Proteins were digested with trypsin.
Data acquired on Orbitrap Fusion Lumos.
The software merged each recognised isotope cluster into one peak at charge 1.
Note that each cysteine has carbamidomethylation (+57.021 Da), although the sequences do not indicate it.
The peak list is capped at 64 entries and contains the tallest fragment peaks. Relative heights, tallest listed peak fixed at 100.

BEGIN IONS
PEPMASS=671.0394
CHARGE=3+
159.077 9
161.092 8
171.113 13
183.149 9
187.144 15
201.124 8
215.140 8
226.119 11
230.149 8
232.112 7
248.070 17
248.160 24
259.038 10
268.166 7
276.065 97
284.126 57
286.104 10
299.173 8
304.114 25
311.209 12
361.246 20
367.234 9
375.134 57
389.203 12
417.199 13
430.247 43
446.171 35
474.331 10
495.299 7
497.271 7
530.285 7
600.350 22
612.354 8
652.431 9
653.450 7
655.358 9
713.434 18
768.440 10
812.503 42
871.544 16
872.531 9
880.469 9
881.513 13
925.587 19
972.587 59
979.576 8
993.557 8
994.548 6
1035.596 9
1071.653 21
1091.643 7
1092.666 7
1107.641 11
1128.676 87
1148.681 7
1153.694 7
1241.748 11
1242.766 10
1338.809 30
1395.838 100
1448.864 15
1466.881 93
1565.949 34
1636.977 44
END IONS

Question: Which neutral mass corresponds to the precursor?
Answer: The m/z less the proton mass (1.00728), all multiplied by 3, is 2010.096 Da.

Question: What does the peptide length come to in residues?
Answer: 19 amino acid residues.

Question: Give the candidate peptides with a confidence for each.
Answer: {"DCVAVAGPLGVTHFLILTK": "99%"}

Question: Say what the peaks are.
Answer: 1395.838 y13; 276.065 b2; 1466.881 y14; 1128.676 y10; 972.587 y8; 375.134 b3; 1636.977 y16; 446.171 b4; 1565.949 y15; 1338.809 y12; 248.160 y2; 1071.653 y9; 361.246 y3; 248.070 a2; 871.544 y7; 187.144 LT-CO internal; 1448.864 y14-H2O; 171.113 VA internal; 226.119 AGP internal; 1241.748 y11; 474.331 y4; 367.234 PLGV internal; 201.124 VT internal; 299.173 AVAG internal; 215.140 LT internal; 230.149 y2-H2O; 268.166 GPL internal